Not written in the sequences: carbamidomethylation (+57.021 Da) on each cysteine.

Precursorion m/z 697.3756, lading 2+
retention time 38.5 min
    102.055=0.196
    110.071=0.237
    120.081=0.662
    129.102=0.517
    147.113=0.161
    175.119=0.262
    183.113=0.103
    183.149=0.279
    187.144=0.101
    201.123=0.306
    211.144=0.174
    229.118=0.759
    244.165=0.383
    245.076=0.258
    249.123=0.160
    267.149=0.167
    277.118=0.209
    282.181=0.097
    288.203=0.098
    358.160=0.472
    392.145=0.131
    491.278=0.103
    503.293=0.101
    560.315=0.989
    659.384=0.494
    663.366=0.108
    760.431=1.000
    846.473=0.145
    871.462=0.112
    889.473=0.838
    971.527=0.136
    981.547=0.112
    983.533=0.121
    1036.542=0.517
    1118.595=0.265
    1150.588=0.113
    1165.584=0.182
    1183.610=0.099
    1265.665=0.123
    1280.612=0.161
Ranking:
1. [+26.0157]-ALAEHGIVFGEPK	more likely than not, 65%
2. another sequence or form	less likely, 35%
Assignments:
147.113	y1+
244.165	y2+
846.473	y8+
983.533	y9+
1183.610	y11+
211.144	b2+
282.181	b3+
1150.588	b11+
129.102	y1-H2O+
183.149	a2+
102.055	E immonium
110.071	H immonium
120.081	F immonium

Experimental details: Protein digestion was performed with trypsin. Instrument and fragmentation method: Orbitrap Exploris 480, HCD.